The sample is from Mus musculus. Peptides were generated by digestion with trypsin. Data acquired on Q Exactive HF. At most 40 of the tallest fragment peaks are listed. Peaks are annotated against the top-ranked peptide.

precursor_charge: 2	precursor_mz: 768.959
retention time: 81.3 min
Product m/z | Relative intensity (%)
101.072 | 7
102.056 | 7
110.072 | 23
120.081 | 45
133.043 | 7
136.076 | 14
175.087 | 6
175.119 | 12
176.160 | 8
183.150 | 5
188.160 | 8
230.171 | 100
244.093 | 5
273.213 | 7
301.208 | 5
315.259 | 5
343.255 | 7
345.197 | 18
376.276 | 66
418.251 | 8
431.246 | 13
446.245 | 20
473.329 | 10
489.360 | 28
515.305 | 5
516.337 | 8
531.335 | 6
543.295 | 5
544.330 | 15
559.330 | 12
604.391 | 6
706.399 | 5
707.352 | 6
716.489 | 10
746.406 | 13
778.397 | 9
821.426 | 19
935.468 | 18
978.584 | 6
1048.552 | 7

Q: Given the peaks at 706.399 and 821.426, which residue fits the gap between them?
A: Measured gap 115.027 versus residue mass 115.027: a match to aspartate (D).

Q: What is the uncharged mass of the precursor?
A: It is 1535.903 Da, since (m/z − 1.00728) × 2 gives that value.

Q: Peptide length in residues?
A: Peptide length = 9 residues.

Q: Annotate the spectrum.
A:
376.276 y1+
489.360 y2+
716.489 y4+
978.584 y6+
345.197 b1+
446.245 b2+
559.330 b3+
706.399 b4+
821.426 b5+
935.468 b6+
1048.552 b7+
418.251 a2+
531.335 a3+
120.081 F immonium
230.171 cleaved tag

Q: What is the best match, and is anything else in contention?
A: (tmt)-DTIFDNILK(tmt)
ID confidence: 99%

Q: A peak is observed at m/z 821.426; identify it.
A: That's b5+ at m/z 821.426, in other words the first 5 residues (DTIFD), charge 1+.

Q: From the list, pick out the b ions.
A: b1, b2, b3, b4, b5, b6 and b7.